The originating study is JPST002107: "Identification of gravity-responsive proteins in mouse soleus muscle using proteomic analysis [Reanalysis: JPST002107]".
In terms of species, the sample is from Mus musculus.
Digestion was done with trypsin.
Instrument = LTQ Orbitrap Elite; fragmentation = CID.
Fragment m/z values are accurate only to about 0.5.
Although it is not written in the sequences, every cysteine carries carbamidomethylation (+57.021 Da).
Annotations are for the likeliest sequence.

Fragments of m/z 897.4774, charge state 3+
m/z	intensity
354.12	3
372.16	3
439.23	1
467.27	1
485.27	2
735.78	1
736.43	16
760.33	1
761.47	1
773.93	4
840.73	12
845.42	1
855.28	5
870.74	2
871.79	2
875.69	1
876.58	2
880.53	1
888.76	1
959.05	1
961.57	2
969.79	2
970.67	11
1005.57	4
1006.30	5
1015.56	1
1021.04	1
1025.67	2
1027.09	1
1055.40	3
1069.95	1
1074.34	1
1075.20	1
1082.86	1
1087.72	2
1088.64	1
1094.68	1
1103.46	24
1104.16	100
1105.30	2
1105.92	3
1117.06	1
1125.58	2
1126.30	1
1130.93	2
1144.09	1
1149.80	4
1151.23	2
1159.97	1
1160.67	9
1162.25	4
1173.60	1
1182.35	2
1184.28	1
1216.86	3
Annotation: 1005.57 y17++, 1055.40 y18++ +V, 1103.46 y19++ +P, 773.93 y20+++ +I, 1216.86 y21++ +I, 372.16 b3+ +EEI, 485.27 b4+ +I, 354.12 b3-H2O+, 736.43 b13++ or y19+++
Match: EEIIPVAPEYDKSGEYPFPLIKR (prob. 0.90)
Modified residues: none
Chemical formula: C126H192N28O37
Monoisotopic mass: 2689.4003 Da
Error: +3.7 ppm
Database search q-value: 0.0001
Organism: Mus musculus
Residues whose order the peaks leave open: A7-R23